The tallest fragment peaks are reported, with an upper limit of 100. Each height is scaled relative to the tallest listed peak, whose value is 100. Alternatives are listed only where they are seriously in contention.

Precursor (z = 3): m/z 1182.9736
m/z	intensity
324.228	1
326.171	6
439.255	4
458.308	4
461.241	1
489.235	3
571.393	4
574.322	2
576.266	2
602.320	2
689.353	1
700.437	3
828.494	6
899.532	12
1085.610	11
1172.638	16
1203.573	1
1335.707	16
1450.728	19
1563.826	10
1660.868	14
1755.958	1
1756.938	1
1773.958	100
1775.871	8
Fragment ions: none made
Peptide candidates: unassigned
Measured neutral mass: 3545.899 Da

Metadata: Source species: Sordaria macrospora. The protease used was trypsin.